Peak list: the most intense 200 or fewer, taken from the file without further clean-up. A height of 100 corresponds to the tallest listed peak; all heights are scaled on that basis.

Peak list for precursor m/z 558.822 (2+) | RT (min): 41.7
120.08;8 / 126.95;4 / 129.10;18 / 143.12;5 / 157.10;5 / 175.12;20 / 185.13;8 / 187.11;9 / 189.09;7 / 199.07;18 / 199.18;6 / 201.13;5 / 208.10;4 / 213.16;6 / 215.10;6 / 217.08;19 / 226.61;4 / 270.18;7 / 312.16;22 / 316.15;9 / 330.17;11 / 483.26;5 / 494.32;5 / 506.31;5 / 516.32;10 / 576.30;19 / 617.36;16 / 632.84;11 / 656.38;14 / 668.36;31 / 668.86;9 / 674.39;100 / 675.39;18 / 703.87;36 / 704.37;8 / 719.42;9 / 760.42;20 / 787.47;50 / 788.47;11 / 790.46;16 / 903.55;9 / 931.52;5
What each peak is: 175.12 (y1 +R), 516.32 (y4 +LLD), 617.36 (y5 +T), 674.39 (y6 +G), 787.47 (y7 +L), 217.08 (b2 +ES), 330.17 (b3 +L), 656.38 (y6-18), 199.07 (b2-18), 312.16 (b3-18), 189.09 (a2), 201.13 (internal-SL), 675.39 (y6 iso1), 788.47 (y7 iso1)
Peptide call: ESLLGTLLDR
Certainty: 99%
Molecular formula: C48H85N13O17
Calculated mass: 1115.6186 Da
Bonds covered: 6 of 9
Neutral mass: 1115.629 Da
Residues whose order the peaks leave open: E1-S2, L7-D9

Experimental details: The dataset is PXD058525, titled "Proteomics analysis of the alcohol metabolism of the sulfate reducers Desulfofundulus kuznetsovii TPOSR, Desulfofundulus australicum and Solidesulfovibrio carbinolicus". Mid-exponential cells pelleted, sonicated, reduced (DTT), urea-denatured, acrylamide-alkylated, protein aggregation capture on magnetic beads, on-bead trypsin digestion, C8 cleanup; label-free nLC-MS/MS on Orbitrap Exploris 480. Conditions of this sample: material: cells; genotype: wild type; treatment: electron donor: methanol; dose: 20 mM; medium: sulfate basal medium with cobalt and vitamin B12; time: mid-exponential phase. Digestion was done with trypsin. Mass spectrometer: Orbitrap Exploris 480. Fragmentation method: HCD.